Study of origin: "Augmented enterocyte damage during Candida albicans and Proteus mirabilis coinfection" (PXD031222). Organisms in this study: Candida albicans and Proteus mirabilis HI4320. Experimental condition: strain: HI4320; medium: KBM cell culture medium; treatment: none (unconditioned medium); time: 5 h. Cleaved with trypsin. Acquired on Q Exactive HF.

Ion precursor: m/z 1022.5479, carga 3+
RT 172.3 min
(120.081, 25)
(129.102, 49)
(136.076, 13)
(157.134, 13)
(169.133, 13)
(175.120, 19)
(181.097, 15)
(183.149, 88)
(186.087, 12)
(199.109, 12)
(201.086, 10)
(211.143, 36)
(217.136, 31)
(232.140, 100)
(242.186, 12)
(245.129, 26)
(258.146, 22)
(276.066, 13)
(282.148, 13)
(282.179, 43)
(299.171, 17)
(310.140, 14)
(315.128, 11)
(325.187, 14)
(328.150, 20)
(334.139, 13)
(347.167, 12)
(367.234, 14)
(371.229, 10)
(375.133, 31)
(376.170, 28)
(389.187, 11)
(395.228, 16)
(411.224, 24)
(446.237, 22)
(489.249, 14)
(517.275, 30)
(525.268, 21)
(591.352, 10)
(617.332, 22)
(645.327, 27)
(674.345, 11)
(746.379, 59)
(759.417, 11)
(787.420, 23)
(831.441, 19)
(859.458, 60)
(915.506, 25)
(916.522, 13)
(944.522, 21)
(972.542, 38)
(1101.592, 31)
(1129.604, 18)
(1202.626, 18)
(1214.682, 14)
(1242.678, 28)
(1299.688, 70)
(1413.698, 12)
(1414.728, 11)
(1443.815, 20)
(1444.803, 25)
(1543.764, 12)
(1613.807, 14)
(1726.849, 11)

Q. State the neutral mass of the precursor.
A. With 1.00728 as the proton mass, (m/z − 1.00728) × 3 = 3064.622 Da.

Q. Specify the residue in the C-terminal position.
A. Arginine, i.e. R.

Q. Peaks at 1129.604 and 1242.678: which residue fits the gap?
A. A difference of 113.074 is observed; it matches leucine or isoleucine (L/I), residue mass 113.084.

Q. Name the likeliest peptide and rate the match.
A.
  VDIKPFMIQGLPIAENPTEILTQAVDGR (very high)

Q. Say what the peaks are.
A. imm F 120.081, y1 175.120, PT-18 internal 181.097, LP-28 internal 183.149, QG internal 186.087, PT internal 199.109, AE internal 201.086, LP internal 211.143, y2 232.140, IK internal 242.186, PF internal 245.129, PIA internal 282.179, IQG internal 299.171, PTE-18 internal 310.140, AEN internal 315.128, PTE internal 328.150, y3 347.167, PFM internal 376.170, PIAE internal 411.224, y4 446.237, PFMI internal 489.249, y5 517.275, PIAEN internal 525.268, y6 645.327, y7 746.379, b7 831.441, y8 859.458, b8 944.522, y9 972.542, y10 1101.592, b10 1129.604, y11 1202.626, b11 1242.678, y12 1299.688, y15 1613.807

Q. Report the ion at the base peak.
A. At m/z 232.140 the ion is y2, which denotes the last 2 residues (GR), charge 1+.

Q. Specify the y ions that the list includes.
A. y1, y2, y3, y4, y5, y6, y7, y8, y9, y10, y11, y12 and y15.

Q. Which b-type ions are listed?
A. b7, b8, b10 and b11.

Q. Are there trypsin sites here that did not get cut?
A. No.